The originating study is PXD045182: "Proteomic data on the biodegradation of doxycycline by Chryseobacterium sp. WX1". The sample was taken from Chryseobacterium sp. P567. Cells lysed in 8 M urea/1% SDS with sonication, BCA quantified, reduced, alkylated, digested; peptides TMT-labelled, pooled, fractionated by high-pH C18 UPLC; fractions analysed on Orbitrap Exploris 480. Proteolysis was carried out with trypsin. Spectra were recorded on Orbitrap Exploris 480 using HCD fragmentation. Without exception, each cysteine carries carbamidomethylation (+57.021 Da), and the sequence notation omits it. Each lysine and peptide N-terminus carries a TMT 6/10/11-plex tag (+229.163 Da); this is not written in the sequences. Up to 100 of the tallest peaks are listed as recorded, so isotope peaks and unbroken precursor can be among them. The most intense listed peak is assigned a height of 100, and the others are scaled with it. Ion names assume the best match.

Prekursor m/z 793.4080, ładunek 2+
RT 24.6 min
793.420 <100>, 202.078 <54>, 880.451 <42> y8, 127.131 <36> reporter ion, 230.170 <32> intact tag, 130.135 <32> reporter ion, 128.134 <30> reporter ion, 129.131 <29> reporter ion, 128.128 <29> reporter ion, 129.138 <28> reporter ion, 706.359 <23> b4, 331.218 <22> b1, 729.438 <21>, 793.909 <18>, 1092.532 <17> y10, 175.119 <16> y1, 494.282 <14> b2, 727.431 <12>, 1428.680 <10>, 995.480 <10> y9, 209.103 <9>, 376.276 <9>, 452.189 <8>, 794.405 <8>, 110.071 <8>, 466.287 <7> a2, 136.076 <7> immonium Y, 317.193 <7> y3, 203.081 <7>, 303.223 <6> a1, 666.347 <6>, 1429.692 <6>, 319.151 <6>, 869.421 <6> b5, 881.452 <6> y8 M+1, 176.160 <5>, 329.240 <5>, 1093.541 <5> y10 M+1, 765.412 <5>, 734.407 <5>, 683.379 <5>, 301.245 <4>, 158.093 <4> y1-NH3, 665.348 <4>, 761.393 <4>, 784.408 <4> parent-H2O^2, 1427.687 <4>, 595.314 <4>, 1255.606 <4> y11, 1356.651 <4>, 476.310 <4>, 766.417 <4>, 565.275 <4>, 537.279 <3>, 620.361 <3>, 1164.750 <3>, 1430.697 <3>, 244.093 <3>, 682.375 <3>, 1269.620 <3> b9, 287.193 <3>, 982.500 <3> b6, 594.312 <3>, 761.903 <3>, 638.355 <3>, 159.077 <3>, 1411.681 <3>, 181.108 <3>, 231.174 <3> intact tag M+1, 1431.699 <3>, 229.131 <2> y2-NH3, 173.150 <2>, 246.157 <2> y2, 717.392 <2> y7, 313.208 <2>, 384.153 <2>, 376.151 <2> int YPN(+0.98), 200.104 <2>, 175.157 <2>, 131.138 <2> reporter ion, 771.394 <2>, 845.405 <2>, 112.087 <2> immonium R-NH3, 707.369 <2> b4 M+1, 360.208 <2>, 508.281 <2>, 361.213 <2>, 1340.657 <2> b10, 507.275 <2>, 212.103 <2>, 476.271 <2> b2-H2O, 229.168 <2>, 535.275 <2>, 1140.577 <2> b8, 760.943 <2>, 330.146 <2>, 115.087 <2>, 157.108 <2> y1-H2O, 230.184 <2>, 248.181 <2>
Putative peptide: TYPN(+0.98)YISAEAAR
Certainty: high, 99%
Formula: C68[13C]4H109N16[15N]O23; Error: +1.7 ppm; Share of listed intensity explained: 51%; Bond coverage: 10 of 11; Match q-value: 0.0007; Measured neutral mass: 1584.801 Da